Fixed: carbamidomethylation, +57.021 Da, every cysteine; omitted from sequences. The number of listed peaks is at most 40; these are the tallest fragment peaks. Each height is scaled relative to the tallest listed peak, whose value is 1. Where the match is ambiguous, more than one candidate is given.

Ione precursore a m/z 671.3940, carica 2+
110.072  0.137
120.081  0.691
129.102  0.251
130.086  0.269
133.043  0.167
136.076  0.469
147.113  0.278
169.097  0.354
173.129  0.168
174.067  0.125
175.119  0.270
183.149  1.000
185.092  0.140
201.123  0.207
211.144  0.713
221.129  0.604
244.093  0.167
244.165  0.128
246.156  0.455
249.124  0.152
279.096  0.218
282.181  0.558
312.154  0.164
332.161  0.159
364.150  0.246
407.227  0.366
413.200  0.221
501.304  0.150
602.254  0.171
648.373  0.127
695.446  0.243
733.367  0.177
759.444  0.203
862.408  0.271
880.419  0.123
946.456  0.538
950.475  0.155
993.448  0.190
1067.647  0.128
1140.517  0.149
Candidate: PLASLTPLIM(ox)AAK (0.50); another sequence or form (0.50)
Fragment matches: {"y1-H2O": 129.102, "y1-NH3": 130.086, "y1": 147.113, "a2": 183.149, "y2-NH3": 201.123, "b2": 211.144, "b3": 282.181, "y7-CH4SO": 695.446, "y7": 759.444, "y11-CH4SO": 1067.647}

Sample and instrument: Species listed for the study: Spodoptera frugiperda and Trichoplusia ni. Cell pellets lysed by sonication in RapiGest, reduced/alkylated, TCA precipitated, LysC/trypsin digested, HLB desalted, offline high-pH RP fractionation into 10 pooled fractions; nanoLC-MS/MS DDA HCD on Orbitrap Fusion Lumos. Experimental condition: strain: Sf21; material: cells; extract: tryptic peptides, high pH reversed-phase prefractionated; method: MaxQuant Andromeda peak list, HCD FTMS. Proteolysis: trypsin. Fragments with a clear isotope pattern were recalculated as singly charged ions.